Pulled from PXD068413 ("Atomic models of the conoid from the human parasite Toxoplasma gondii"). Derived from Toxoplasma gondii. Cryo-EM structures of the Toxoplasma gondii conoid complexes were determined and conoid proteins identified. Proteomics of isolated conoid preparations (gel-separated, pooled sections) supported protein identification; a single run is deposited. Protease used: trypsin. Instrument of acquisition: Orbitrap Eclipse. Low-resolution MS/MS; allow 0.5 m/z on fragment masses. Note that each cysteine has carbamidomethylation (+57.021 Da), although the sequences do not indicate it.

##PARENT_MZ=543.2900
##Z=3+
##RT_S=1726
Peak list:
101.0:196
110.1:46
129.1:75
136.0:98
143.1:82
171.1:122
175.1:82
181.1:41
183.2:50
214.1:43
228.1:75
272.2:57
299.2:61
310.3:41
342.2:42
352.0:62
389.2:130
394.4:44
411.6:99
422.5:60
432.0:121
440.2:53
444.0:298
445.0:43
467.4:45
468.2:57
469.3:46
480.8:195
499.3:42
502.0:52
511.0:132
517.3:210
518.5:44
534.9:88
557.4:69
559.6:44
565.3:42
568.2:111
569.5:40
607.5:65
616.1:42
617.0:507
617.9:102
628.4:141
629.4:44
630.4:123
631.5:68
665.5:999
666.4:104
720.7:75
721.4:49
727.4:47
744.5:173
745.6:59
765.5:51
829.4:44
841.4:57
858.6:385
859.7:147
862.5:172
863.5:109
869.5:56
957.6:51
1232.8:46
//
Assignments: 175.1 y1+ | 272.2 y2+ | 557.4 y5+ | 628.4 y6+ | 765.5 y7+ | 862.5 y8+ | 467.4 y9++ | 511.0 y10++ | 568.2 y11++ | 1232.8 y12+ | 617.0 y12++ | 411.6 y12+++ | 665.5 y13++ | 444.0 y13+++ | 171.1 b2+ | 299.2 b3+ | 727.4 b15++ | 480.8 y14-H2O+++ | 143.1 a2+ | 432.0 y8++ or b9++ | 110.1 H immonium | 629.4 y6+ isotope
Leading candidate: VAQPPDSAPHAATLPR
Assignment confidence: almost certain
Other contenders: -
Elemental formula: C71H114N22O22
Calculated monoisotopic mass: 1626.8478 Da
Mass error: +0.2 ppm
Matched intensity: 51%
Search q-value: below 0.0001
Protein match: non-specific serine/threonine protein kinase (CDPK6, S8EQY1)
Protein's organism: Toxoplasma gondii
Neutral mass: 1626.848 Da